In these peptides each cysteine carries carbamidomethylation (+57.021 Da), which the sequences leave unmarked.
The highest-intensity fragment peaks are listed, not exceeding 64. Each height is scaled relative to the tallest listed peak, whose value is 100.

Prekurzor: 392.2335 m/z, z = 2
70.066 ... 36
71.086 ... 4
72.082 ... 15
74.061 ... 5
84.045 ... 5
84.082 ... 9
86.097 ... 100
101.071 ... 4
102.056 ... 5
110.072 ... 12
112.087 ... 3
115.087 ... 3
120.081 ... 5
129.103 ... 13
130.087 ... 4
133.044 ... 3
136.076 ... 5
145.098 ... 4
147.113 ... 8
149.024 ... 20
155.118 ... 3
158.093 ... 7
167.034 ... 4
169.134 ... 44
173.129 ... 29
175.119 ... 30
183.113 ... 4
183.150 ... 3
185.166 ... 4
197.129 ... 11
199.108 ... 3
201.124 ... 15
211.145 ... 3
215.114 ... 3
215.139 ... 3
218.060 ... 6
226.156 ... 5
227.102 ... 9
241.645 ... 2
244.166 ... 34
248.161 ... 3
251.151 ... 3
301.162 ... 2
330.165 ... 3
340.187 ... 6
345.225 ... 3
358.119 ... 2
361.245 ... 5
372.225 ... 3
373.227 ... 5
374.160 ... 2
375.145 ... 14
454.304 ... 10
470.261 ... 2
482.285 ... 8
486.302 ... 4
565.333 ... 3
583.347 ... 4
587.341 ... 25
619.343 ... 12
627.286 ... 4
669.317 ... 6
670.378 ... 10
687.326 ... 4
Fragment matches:
  147.113 y1+ +K
  244.166 y2+ +P
  454.304 y4+ +PL
  583.347 y5+ +E
  670.378 y6+ +S
  201.124 b2+ +LS
  330.165 b3+ +E
  129.103 y1-H2O+
  130.087 y1-NH3+
  226.156 y2-H2O+
  565.333 y5-H2O+
  183.113 b2-H2O+
  619.343 b6-H2O+
  173.129 a2+
  183.150 internal PL-CO
  199.108 internal EP-CO
  211.145 internal PL
  227.102 internal EP
  340.187 internal EPL
  70.066 imm P
  84.045 imm E-H2O
  84.082 imm K-NH3
  86.097 imm L/I
  102.056 imm E
Best hit: LSEPLPK (0.98)
Formula: C36H62N8O11 | Error: -1.7 ppm | Matched intensity: 53% | Backbone bonds with an ion: 5 of 6 | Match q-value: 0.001 | Precursor neutral mass: 782.452 Da | Order taken from the database: P4-L5

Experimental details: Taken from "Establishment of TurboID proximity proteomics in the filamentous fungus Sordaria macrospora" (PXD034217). The sample was sourced from Sordaria macrospora. Recorded for this sample: material: mycelium; medium: Sordaria Westergaard's medium with 50 nM biotin and 40 mg/L arginine; time: 4 days growth; treatment: biotin boost 10 µM, 30 min; extract: biotin affinity purification (Strep-Tactin). enzyme=trypsin. Mass spectrometer used: Q Exactive HF. Charge deconvolution was applied to those fragments whose charge was readable.